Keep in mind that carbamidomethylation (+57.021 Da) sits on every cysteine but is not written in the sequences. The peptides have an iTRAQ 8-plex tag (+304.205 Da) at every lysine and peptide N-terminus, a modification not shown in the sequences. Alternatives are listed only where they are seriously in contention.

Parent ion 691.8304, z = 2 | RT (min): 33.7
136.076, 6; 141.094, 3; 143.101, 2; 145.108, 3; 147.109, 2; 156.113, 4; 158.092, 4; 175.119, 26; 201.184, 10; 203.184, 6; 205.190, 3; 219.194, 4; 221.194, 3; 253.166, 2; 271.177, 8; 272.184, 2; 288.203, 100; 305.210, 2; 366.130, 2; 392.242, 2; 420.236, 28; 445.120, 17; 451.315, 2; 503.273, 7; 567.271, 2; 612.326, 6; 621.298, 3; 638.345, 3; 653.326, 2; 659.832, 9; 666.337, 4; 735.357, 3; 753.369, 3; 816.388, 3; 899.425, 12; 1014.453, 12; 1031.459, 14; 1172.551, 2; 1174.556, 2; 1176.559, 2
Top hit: DM[Oxidation]YSYDIR (confidence 0.99)
Modifications: oxidation on M2
Molecular formula: C53[13C]7H91N14[15N]O20S
Error: -2.0 ppm
Matched intensity: 72%
Cleavages seen: 5 of 7
Protein match: Sarcosine dehydrogenase, mitochondrial (Sardh, Q64380)
Residues: 437-444
Precursor neutral mass: 1381.646 Da
Peak assignments: 136.076 -> imm Y | 158.092 -> y1-NH3 | 175.119 -> y1 | 271.177 -> y2-NH3 | 272.184 -> y2-NH3 iso1 | 288.203 -> y2 | 305.210 -> cleaved tag | 366.130 -> SYD internal | 392.242 -> a1 | 420.236 -> b1 | 503.273 -> b2-CH4SO | 567.271 -> b2 | 653.326 -> y5 | 659.832 -> prec-CH4SO(2+) | 666.337 -> b3-CH4SO | 753.369 -> b4-CH4SO | 816.388 -> y6 | 899.425 -> y7-CH4SO | 1031.459 -> b6-CH4SO

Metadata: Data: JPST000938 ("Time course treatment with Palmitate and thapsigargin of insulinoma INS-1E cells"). Sample: Rattus rattus. Sample details: material: INS-1E insulinoma cells; strain: INS-1E. The proteins were cleaved with trypsin. These are HCD spectra acquired on LTQ Orbitrap Velos.